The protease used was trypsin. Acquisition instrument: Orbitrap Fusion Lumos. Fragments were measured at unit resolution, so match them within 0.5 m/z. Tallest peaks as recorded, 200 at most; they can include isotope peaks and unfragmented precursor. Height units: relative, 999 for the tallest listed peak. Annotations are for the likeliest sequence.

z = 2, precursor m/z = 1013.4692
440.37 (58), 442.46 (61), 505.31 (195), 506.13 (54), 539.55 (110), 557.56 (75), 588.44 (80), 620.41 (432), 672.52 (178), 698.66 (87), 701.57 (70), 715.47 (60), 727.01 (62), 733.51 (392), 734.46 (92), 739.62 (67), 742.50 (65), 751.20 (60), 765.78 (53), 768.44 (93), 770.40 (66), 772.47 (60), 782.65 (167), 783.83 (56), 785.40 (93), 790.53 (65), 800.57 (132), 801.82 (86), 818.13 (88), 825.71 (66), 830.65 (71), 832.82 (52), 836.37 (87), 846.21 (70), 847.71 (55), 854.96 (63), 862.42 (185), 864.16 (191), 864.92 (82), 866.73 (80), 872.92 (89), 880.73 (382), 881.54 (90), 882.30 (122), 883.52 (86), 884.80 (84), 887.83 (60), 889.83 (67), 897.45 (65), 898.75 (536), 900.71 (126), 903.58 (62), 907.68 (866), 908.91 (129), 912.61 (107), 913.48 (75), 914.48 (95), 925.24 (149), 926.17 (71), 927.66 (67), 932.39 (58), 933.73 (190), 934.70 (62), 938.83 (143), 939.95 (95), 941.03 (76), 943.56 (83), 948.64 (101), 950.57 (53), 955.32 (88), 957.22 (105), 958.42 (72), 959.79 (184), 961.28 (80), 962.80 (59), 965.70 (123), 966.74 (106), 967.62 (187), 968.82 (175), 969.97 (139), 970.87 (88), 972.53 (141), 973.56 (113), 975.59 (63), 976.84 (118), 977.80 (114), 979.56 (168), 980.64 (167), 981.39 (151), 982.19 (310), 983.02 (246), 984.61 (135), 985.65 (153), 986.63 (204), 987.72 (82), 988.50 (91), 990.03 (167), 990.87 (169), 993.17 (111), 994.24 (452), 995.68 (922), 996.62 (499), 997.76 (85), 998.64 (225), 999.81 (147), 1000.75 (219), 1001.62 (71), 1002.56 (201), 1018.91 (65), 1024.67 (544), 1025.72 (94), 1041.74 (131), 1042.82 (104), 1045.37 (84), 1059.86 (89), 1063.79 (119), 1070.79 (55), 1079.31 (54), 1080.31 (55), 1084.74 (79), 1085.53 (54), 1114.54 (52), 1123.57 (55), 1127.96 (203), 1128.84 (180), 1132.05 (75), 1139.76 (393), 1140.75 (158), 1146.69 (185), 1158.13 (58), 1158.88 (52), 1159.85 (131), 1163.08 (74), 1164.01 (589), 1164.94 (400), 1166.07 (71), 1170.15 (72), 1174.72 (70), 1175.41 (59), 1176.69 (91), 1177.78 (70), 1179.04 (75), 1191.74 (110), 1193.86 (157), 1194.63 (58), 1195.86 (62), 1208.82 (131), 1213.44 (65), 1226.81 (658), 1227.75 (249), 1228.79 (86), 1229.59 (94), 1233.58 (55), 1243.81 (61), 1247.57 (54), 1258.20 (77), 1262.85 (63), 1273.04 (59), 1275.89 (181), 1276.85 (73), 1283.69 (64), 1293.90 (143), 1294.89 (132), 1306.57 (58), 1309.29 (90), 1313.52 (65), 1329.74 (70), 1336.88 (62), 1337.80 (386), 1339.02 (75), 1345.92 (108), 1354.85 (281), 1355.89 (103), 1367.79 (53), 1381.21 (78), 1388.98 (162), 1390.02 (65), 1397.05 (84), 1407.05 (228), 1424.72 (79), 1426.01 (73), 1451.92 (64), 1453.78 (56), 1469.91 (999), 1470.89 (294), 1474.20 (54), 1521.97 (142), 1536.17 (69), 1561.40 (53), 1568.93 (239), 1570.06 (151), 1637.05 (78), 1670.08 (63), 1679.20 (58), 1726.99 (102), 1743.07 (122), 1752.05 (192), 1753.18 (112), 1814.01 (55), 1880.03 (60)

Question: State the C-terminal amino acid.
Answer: Lysine, K.

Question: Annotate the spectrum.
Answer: 505.31: y4, 620.41: y5 +D, 733.51: y6 +L, 880.73: y7 +F, 967.62: y8 +S, 1024.67: y9 +G, 1139.76: y10 +D, 1226.81: y11 +S, 1354.85: y12 +Q, 1469.91: y13 +D, 1568.93: y14 +V, 1670.08: y15 +T, 1726.99: y16 +G, 864.16: y16 2+, 1814.01: y17 +S, 907.68: y17 2+, 957.22: y18 2+ +V, 557.56: b6, 672.52: b7 +D, 800.57: b8 +Q, 887.83: b9 +S, 1002.56: b10 +D, 1059.86: b11 +G, 1146.69: b12 +S, 1293.90: b13 +F, 1407.05: b14 +L, 1521.97: b15 +D, 1637.05: b16 +D, 1752.05: b17 +D, 1880.03: b18 +Q, 715.47: y6-H2O, 1336.88: y12-H2O, 1451.92: y13-H2O, 440.37: b5-H2O, 539.55: b6-H2O, 782.65: b8-H2O, 985.65: b10-NH3, 1041.74: b11-H2O, 1275.89: b13-H2O, 1388.98: b14-H2O, 506.13: y4 iso1, 734.46: y6 iso1, 881.54: y7 iso1, 1025.72: y9 iso1, 1042.82: b11-H2O iso1, 1140.75: y10 iso1, 1227.75: y11 iso1, 1294.89: b13 iso1, 1355.89: y12 iso1, 1470.89: y13 iso1, 1570.06: y14 iso1, 1753.18: b17 iso1

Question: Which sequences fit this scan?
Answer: IVSGTVDQSDGSFLDDDQK
How sure: 0.99
Next best: none found

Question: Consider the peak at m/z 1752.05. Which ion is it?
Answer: That peak, m/z 1752.05, is b17: the first 17 residues (IVSGTVDQSDGSFLDDD), charge 1+.

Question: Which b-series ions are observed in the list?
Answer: b6, b7, b8, b9, b10, b11, b12, b13, b14, b15, b16, b17 and b18.

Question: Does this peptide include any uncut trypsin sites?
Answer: None were missed.